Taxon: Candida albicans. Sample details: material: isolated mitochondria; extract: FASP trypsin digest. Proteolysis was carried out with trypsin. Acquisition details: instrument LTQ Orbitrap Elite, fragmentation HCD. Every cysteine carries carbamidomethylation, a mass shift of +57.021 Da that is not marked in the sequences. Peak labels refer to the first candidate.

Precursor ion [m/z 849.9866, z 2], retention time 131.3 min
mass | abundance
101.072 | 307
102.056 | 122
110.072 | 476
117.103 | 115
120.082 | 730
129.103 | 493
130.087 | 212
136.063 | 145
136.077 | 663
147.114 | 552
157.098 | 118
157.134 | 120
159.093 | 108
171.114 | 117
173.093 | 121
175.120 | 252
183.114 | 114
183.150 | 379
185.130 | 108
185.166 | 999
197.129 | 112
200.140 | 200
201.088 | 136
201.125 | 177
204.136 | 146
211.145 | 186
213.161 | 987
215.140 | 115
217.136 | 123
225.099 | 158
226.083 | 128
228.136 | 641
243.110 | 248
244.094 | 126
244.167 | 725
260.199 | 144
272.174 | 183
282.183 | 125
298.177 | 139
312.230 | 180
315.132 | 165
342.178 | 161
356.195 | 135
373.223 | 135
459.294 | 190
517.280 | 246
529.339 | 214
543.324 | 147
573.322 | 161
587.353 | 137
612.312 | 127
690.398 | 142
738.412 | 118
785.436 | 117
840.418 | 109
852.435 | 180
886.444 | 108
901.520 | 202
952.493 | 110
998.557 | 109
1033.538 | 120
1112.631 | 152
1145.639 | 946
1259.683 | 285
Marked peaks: 147.114 (y1), 260.199 (y2), 459.294 (y4), 587.353 (y5), 901.520 (y8), 1145.639 (y10), 573.322 (y10²⁺), 1259.683 (y11), 213.161 (b2), 312.230 (b3), 129.103 (y1-H2O), 130.087 (y1-NH3), 185.166 (a2), 342.178 (VQN internal), 356.195 (NIQ internal), 101.072 (immonium Q), 120.082 (immonium F)
Possible peptides:
1) LVVQNPFSNIQQALK (near certain)
PTMs: none | Calculated monoisotopic mass: 1697.9465 Da | Precursor mass error: +7.2 ppm | Bond coverage: 9 of 14 | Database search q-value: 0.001 | Measured neutral mass: 1697.959 Da | Cleavage: one end was not made by the enzyme | Order taken from the database: L1-V2, P6-F7, S8-I10, Q12-A13